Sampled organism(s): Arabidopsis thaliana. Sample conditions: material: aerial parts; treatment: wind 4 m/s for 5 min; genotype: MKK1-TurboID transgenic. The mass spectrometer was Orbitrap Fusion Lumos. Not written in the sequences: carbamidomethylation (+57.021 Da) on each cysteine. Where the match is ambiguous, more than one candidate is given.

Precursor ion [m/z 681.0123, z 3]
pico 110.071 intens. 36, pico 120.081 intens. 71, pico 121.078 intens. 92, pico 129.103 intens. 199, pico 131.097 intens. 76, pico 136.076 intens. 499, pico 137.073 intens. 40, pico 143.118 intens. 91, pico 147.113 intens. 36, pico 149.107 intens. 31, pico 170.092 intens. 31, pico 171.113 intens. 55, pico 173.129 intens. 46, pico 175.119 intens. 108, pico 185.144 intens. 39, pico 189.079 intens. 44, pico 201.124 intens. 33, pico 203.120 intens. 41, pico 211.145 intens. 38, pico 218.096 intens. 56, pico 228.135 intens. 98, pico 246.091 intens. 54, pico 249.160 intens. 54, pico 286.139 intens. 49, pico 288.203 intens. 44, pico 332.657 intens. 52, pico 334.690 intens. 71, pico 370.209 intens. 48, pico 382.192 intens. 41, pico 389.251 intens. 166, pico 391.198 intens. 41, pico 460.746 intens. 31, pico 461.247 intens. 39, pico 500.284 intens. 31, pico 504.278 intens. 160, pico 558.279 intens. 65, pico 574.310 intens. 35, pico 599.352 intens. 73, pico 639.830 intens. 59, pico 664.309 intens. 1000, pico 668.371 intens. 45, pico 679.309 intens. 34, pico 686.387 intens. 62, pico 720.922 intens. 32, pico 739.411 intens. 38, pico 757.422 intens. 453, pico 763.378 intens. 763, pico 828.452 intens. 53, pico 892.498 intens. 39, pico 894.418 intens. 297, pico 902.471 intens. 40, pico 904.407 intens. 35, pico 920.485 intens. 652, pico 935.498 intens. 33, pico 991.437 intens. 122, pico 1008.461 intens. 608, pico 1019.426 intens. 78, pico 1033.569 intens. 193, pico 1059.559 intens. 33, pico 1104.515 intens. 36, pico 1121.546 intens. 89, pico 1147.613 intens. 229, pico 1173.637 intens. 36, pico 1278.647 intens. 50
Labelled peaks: imm. Y at 136.08, internal IG-CO at 143.12, internal IG at 171.11, y1 at 175.12, internal NM-CO at 218.10, internal IN at 228.14, internal NM at 246.09, y2 at 288.20, y5(2+) at 332.66, b7-H2O(2+) at 334.69, b8-H2O(2+) at 370.21, y6(2+) at 382.19, y3 at 389.25, internal YIN at 391.20, b9(2+) at 460.75, b5 at 500.28, y4 at 504.28, b11(2+) at 574.31, b6 at 599.35, b12(2+) at 639.83, y5 at 664.31, b7-H2O at 668.37, b7 at 686.39, b8-H2O at 739.41, b8 at 757.42, y6 at 763.38, a9 at 892.50, y7 at 894.42, b9-H2O at 902.47, b9 at 920.49, y8-NH3 at 991.44, y8 at 1008.46, b10 at 1033.57, y9-NH3 at 1104.52, y9 at 1121.55, b11 at 1147.61, b12 at 1278.65
Candidate: KIGSNVSAYINMVCDTLR - 99%
PTMs: only the fixed ones
Elemental formula: C86H145N25O28S2
Calculated mass: 2040.0132 Da
Share of listed intensity explained: 82%
Organism: Arabidopsis thaliana
Neutral mass: 2040.015 Da